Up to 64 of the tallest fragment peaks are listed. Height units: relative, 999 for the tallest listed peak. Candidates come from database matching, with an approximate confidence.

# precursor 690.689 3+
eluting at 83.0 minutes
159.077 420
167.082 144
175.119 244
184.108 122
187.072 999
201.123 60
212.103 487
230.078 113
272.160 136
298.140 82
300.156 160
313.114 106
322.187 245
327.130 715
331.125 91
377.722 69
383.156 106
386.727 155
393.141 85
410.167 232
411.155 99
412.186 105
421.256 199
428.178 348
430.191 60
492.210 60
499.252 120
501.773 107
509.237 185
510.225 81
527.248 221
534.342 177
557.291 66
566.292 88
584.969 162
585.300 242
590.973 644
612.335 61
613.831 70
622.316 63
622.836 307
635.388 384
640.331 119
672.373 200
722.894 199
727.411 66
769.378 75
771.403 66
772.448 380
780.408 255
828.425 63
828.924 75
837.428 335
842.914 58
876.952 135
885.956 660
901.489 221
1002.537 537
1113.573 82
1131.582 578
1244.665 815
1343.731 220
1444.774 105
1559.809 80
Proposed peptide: GEIPNDTVLETEHTLVFR
How sure: 99%
Alternatives: none
PTMs: none | Calculated monoisotopic mass: 2069.0429 Da | Share of listed intensity explained: 85% | Bond coverage: 16 of 17 | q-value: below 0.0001 | Protein match: Histidine triad (HIT) protein (Pden_1856, A1B359) | Residues: 16-33 | Protein's organism: Paracoccus denitrificans | Stretches of unproven order: G1-E2
What each peak is:
159.077 420 [a_2]
167.082 144 [?]
175.119 244 [y_1]
184.108 122 [internal PN-CO]
187.072 999 [b_2]
201.123 60 [internal TV]
212.103 487 [internal PN]
230.078 113 [internal ND]
272.160 136 [a_3]
298.140 82 [?]
300.156 160 [b_3]
313.114 106 [internal NDT-H2O]
322.187 245 [y_2]
327.130 715 [internal PND]
331.125 91 [internal NDT]
377.722 69 [y_6-H2O++]
383.156 106 [?]
386.727 155 [y_6++]
393.141 85 [?]
410.167 232 [?]
411.155 99 [?]
412.186 105 [?]
421.256 199 [y_3]
428.178 348 [internal PNDT]
430.191 60 [internal NDTV]
492.210 60 [?]
499.252 120 [?]
501.773 107 [y_8++]
509.237 185 [?]
510.225 81 [?]
527.248 221 [internal PNDTV]
534.342 177 [y_4]
557.291 66 [y_9-H2O++]
566.292 88 [y_9++]
584.969 162 [?]
585.300 242 [?]
590.973 644 [y_15+++]
612.335 61 [?]
613.831 70 [y_10-H2O++]
622.316 63 [?]
622.836 307 [y_10++]
635.388 384 [y_5]
640.331 119 [internal PNDTVL]
672.373 200 [y_11++]
722.894 199 [y_12++]
727.411 66 [?]
769.378 75 [?]
771.403 66 [y_13-H2O++]
772.448 380 [y_6]
780.408 255 [y_13++]
828.425 63 [y_14-H2O++]
828.924 75 [y_14-NH3++]
837.428 335 [y_14++]
842.914 58 [?]
876.952 135 [y_15-H2O++]
885.956 660 [y_15++]
901.489 221 [y_7]
1002.537 537 [y_8]
1113.573 82 [y_9-H2O]
1131.582 578 [y_9]
1244.665 815 [y_10]
1343.731 220 [y_11]
1444.774 105 [y_12]
1559.809 80 [y_13]

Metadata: In terms of species, the sample is from Paracoccus denitrificans PD1222. Sample details: strain: PD1222; material: cells; time: mid-exponential phase; extract: SDS lysate, tryptic peptides (SP3). Digestion of the proteins employed trypsin. Data acquired on Q Exactive.